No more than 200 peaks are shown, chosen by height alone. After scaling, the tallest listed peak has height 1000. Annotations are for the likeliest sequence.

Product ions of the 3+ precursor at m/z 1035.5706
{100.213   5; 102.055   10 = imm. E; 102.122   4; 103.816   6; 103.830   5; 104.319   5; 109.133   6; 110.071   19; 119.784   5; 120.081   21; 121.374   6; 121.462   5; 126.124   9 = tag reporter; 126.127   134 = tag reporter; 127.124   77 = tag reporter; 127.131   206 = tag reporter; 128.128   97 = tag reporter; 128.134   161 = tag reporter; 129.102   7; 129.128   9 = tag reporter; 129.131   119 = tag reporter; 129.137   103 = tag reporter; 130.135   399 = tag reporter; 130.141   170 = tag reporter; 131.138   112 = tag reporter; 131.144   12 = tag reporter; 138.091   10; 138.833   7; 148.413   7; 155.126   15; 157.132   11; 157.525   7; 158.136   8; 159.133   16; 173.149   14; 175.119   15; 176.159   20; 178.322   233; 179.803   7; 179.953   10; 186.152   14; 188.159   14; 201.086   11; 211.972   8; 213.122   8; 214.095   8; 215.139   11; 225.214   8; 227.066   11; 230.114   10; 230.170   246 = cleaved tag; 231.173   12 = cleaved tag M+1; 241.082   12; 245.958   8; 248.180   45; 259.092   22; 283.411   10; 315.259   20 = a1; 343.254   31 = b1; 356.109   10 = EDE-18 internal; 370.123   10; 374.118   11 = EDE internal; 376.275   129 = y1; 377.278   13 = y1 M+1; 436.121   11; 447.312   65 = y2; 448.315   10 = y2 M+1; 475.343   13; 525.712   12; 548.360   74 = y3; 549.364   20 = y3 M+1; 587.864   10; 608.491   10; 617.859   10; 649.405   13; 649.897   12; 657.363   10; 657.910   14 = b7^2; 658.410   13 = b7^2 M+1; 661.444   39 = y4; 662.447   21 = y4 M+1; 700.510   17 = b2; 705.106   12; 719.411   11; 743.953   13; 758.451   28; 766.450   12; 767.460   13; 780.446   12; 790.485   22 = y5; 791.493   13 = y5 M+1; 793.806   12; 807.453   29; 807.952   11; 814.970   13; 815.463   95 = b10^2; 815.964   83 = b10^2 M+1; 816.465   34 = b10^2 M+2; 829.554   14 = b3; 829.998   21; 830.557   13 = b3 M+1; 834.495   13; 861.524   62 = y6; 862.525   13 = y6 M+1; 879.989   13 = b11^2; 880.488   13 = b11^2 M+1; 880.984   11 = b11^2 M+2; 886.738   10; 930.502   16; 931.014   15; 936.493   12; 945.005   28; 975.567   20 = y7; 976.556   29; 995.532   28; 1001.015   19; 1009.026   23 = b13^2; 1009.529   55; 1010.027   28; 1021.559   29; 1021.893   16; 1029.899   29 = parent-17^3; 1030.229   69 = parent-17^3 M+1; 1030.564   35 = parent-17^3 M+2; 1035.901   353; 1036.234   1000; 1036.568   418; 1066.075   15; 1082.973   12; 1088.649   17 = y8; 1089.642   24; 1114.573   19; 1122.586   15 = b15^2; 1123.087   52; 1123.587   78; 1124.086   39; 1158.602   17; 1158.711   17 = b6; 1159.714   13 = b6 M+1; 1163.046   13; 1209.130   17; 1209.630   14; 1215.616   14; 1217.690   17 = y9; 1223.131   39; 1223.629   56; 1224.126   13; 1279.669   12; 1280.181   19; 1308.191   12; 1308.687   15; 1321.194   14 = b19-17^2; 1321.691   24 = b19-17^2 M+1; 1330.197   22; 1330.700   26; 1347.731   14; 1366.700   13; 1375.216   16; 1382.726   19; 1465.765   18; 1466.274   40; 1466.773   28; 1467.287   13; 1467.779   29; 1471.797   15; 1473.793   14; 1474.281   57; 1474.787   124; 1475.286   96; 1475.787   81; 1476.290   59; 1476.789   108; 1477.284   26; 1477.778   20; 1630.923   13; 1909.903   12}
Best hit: (tmt)-IK(tmt)EVTERAEDEEEINAELTAK(tmt), confident
Modifications: a TMT 6/10/11-plex tag on the N-terminus, a TMT 6/10/11-plex tag on K2 and a TMT 6/10/11-plex tag on K21 | Precursor error: +1.4 ppm | Backbone bonds with an ion: 16 of 20 | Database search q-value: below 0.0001 | Precursor neutral mass: 3103.690 Da | Order taken from the database: V4-E6, A8-D10

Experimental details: organism=Mus musculus. Proteolysis was carried out with trypsin. For these measurements the instrument was Orbitrap Fusion Lumos.